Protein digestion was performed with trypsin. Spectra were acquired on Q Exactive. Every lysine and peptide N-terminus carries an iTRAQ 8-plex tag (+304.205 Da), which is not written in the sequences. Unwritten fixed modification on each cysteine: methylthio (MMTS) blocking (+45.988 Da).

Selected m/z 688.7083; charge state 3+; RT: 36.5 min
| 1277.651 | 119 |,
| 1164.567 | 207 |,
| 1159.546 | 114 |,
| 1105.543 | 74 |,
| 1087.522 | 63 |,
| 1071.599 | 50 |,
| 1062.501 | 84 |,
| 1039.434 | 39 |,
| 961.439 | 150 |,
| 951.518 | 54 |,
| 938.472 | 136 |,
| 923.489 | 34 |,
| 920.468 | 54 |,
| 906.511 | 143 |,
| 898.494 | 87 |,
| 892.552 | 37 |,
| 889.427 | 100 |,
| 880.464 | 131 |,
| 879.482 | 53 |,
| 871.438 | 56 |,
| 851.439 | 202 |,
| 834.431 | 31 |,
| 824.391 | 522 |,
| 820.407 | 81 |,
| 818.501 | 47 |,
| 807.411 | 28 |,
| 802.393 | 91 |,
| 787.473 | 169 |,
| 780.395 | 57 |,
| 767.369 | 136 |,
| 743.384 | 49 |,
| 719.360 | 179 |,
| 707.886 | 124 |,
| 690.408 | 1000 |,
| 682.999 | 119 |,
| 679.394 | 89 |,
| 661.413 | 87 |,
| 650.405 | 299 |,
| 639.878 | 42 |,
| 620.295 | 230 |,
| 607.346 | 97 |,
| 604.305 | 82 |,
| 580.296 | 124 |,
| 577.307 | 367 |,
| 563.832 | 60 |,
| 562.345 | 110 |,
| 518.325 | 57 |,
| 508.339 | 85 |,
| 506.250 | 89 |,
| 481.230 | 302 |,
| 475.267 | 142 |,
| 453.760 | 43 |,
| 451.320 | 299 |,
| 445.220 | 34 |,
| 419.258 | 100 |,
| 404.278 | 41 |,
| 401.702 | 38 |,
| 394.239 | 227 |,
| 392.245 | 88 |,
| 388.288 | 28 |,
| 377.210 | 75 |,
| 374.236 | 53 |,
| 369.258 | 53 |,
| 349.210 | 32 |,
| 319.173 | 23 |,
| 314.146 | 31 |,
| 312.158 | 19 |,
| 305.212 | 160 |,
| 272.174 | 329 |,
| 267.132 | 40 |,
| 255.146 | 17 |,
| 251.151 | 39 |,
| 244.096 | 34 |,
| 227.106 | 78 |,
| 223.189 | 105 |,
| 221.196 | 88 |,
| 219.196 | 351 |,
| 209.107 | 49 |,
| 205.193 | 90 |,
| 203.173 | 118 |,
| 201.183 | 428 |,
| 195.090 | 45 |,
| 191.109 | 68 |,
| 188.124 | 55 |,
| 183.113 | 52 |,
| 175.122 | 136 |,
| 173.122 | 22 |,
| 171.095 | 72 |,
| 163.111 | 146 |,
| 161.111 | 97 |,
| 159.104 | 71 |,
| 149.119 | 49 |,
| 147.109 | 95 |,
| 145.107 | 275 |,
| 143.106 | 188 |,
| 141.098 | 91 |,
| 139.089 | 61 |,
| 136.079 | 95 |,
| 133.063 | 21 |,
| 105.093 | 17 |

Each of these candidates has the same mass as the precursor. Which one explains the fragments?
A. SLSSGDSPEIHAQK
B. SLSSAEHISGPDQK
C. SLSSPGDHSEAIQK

A, namely SLSSGDSPEIHAQK. The number of matched b and y ions is 15 for A, 7 for B and 7 for C.

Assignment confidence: very strong
Matched peaks:
y1+	451.320
y3+	650.405
y4+	787.473
y4++	394.239
y7++	563.832
y8++	607.346
y12++	780.395
b1+	392.245
b4+	679.394
b6+	851.439
b7+	938.472
b9+	1164.567
b10+	1277.651
b12++	743.384
b13++	807.411
y2-NH3+	562.345
b7-H2O+	920.468
whole tag	305.212